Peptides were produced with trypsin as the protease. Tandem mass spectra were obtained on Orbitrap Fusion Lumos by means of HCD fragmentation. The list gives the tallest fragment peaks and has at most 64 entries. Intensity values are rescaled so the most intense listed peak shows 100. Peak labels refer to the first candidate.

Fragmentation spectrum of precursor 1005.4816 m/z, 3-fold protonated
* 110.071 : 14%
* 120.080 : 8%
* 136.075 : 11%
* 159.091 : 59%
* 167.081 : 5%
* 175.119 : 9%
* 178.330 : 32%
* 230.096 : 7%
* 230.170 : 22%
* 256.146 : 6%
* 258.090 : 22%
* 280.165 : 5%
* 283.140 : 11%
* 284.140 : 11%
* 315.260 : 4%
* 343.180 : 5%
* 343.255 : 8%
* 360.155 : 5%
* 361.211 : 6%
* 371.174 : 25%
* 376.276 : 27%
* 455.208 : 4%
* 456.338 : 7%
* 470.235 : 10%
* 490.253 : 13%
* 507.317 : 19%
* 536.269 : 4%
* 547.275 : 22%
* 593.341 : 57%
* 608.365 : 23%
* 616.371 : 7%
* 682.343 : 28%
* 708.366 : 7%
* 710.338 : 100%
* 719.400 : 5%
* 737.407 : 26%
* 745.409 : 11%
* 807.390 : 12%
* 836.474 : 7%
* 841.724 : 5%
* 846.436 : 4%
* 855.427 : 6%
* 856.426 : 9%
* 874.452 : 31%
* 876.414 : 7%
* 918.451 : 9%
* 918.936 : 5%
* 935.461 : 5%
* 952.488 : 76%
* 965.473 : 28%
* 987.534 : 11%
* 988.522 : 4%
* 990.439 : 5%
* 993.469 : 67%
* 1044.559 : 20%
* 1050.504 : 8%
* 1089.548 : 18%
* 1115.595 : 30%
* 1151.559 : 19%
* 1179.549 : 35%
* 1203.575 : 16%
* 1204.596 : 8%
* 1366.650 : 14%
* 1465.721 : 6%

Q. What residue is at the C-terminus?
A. Arginine, symbol R.

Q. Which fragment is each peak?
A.
| m/z | ion |
|---|---|
| 110.071 | H immonium |
| 120.080 | F immonium |
| 136.075 | Y immonium |
| 159.091 | W immonium |
| 175.119 | y1 |
| 230.096 | internal-PC(+57.02)-CO |
| 230.170 | tag ion |
| 256.146 | internal-PW-CO |
| 258.090 | internal-PC(+57.02) |
| 284.140 | internal-PW |
| 360.155 | internal-PFD |
| 361.211 | b1 |
| 371.174 | internal-PC(+57.02)L |
| 490.253 | b2 |
| 536.269 | y9-H2O++ |
| 547.275 | b3 |
| 593.341 | y5 |
| 682.343 | a4 |
| 708.366 | y6 |
| 710.338 | b4 |
| 807.390 | b5 |
| 855.427 | y7 |
| 918.451 | y15++ |
| 935.461 | y8-NH3 |
| 952.488 | y8 |
| 965.473 | a6 |
| 993.469 | b6 |
| 1089.548 | y9 |
| 1151.559 | a7 |
| 1179.549 | b7 |
| 1366.650 | y11 |
| 1465.721 | y12 |

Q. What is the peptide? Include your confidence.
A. (+229.16)-MEGYPWWPC(+57.02)LVYNHPFDGTFIR
P(correct): 99%

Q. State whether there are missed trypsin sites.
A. Zero missed sites.